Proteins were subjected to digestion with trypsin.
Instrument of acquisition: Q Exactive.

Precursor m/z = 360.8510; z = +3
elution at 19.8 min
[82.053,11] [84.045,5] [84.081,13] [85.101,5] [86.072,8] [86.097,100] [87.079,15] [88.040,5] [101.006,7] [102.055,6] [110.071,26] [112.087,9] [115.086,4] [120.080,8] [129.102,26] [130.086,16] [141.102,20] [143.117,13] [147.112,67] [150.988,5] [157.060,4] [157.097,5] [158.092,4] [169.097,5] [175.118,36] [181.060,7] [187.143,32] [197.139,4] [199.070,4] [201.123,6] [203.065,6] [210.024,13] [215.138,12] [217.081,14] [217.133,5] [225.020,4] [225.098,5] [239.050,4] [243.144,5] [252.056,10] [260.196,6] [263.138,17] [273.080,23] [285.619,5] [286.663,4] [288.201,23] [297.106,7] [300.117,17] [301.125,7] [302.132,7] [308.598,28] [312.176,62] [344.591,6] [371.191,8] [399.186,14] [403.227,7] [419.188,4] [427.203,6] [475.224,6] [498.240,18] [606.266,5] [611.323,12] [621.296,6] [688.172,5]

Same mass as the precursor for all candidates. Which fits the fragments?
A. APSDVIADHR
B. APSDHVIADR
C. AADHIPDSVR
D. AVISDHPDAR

Chosen: A (APSDVIADHR).

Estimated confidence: very strong
Identified fragments:
immonium L/I 86.10
immonium D 88.04
immonium H 110.07
immonium R-NH3 112.09
a2 141.10
y1-NH3 158.09
b2 169.10
y1 175.12
PSD internal 300.12
SDV internal 302.13
y2 312.18
PSDV internal 399.19
y3 427.20
y4 498.24
y5 611.32